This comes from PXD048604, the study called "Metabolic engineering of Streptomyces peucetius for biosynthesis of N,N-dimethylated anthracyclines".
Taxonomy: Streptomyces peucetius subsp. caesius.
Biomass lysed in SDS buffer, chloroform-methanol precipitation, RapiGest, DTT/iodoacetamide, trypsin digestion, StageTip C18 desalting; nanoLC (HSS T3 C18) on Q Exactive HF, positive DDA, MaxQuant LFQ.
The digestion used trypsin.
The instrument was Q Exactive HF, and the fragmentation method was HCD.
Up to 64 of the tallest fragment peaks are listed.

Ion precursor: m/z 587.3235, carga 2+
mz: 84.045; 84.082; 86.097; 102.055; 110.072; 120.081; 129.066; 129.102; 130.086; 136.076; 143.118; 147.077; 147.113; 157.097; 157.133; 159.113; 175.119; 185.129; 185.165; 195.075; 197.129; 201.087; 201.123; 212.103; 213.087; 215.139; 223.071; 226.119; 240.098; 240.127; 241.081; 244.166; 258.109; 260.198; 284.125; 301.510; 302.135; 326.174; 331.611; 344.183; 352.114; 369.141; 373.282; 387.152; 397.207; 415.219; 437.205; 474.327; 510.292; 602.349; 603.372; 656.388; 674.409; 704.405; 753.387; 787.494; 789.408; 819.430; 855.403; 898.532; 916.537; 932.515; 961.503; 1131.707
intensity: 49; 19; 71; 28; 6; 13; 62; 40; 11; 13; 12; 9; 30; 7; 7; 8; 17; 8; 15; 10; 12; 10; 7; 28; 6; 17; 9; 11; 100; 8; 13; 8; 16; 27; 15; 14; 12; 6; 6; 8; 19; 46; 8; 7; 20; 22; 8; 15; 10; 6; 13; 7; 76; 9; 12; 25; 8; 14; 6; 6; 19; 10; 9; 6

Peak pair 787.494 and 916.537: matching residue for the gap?
The interval measures 129.043 and matches glutamate (E), residue mass 129.043.

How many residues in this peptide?
The peptide has 10 residues.

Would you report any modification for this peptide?
None.

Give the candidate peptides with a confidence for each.
EQEIAETIIK
Confidence: 99%

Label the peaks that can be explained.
{"y1": 147.113, "y2": 260.198, "y3": 373.282, "y4": 474.327, "y5": 603.372, "y6": 674.409, "y7": 787.494, "y8": 916.537, "b2": 258.109, "b3": 387.152, "y1-H2O": 129.102, "y1-NH3": 130.086, "y8-H2O": 898.532, "b2-H2O": 240.098, "b2-NH3": 241.081, "b3-H2O": 369.141, "a1": 102.055, "internal IA-CO": 157.133, "internal IA": 185.129, "internal TI-H2O": 197.129, "internal AE": 201.087, "internal TI": 215.139, "internal AET-H2O": 284.125, "internal AET": 302.135, "internal ETI-H2O": 326.174, "internal ETI": 344.183, "internal IAET": 415.219, "Imm-E-H2O": 84.045, "Imm-K-NH3": 84.082, "Imm-L/I": 86.097}

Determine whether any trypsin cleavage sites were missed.
None were missed.

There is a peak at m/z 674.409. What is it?
Peak at m/z 674.409, assigned y6: the last 6 residues (AETIIK), charge 1+.